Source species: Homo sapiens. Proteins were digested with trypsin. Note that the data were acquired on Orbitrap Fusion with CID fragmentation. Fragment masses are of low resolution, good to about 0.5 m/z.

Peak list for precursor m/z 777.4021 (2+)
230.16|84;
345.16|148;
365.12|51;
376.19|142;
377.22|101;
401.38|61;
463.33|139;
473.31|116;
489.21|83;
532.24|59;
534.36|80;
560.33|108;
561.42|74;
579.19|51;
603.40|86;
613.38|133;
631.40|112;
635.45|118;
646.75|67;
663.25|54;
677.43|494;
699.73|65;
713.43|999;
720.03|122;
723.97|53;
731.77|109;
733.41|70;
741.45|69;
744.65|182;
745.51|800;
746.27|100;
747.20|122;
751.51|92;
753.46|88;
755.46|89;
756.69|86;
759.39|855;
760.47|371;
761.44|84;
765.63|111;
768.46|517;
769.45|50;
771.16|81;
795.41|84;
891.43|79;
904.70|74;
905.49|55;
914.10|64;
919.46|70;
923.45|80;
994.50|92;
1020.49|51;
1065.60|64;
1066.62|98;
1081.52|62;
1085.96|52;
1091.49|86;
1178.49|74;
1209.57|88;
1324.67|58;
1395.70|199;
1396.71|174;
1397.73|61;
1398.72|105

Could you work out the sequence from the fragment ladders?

With a charge of 2+, the precursor at m/z 777.4021 amounts to 1552.790 Da as a neutral molecule.

y series, reading in from the C-terminus, initial value water plus a proton (19.018):
y1 376.19: +357.17 = K(+229.16)
y2 463.33: +87.14 = S
y3 534.36: +71.03 = A
y4 635.45: +101.09 = T
y5 795.41: +159.96 = C(+57.02)
y6 923.45: +128.04 = Q
y7 994.50: +71.05 = A
y8 1081.52: +87.02 = S
y9 1209.57: +128.05 = Q
Whole peptide (MH+) minus the last y ion: 344.23 = D with the terminal +229.16

b ions read from the N-terminal end; the starting point is a proton (1.007):
b1 345.16: +344.15 = D with the terminal +229.16
b2 473.31: +128.15 = Q
b3 560.33: +87.02 = S
b4 631.40: +71.07 = A
b5 759.39: +127.99 = Q
b6 919.46: +160.07 = C(+57.02)
b7 1020.49: +101.03 = T
b8 1091.49: +71.00 = A
b9 1178.49: +87.00 = S
From the end of the b ladder to the whole peptide (MH+, less water): 357.30 = K(+229.16)

Matched to [+229.1629]-DQSAQC[+57.0215]TASK[+229.1629], 1552.792 Da calc.

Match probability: 99%
Interpreted peaks: 759.39: b5; 768.46: p-H2O²⁺; 760.47: b5 isotope; 345.16: b1; 376.19: y1; 463.33: y2; 613.38: b4-H2O; 635.45: y4; 473.31: b2; 631.40: b4; 560.33: b3; 994.50: y7; 1209.57: y9; 1091.49: b8; 603.40: a4; 795.41: y5; 534.36: y3; 923.45: y6; 891.43: a6; 1178.49: b9; 919.46: b6; 741.45: b5-H2O; 1081.52: y8; 1020.49: b7